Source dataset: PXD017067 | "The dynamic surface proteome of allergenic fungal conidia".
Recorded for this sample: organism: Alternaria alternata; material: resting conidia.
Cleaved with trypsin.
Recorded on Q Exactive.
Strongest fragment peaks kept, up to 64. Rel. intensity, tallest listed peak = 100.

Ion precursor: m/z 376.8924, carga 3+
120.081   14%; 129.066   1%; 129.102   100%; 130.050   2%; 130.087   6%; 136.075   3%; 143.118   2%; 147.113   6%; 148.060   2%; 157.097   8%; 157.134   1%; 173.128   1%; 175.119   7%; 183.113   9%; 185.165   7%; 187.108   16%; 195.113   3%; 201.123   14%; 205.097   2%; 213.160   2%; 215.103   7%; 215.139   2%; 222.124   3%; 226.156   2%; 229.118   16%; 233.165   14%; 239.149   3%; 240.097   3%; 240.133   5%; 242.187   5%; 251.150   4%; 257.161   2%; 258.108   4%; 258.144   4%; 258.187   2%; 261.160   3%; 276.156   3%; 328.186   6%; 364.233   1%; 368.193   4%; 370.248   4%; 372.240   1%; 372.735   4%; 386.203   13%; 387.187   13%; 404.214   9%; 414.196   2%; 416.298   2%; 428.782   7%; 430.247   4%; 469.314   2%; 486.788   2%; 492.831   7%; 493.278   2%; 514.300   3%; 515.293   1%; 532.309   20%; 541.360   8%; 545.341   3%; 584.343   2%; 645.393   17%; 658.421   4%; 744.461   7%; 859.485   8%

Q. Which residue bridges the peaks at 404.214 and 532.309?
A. Difference 128.095, in line with lysine (K) (residue mass 128.095).

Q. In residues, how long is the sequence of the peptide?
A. Residue count: 10.

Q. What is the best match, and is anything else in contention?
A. GVLDVIKQEK - 0.99

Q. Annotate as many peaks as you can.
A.
129.102 a2
532.309 y4
645.393 y5
187.108 int(DV-CO)
229.118 int(LD)
201.123 int(LD-CO)
386.203 y3-H2O
387.187 y3-NH3
404.214 y3
157.097 b2
859.485 y7
185.165 int(VL-CO)
744.461 y6
215.103 int(DV)
328.186 int(VLD)
147.113 y1
130.087 y1-NH3
242.187 a3
430.247 y7^2+
372.735 y6^2+
258.108 int(QE)
258.144 y2-H2O
514.300 y4-H2O
240.097 int(QE-H2O)
276.156 y2
213.160 int(VL)
469.314 int(VIKQ)
486.788 y8^2+
257.161 int(KQ)

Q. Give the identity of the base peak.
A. m/z 129.102, ion a2, the first 2 residues (GV), charge 1+, minus CO.

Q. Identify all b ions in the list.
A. b2.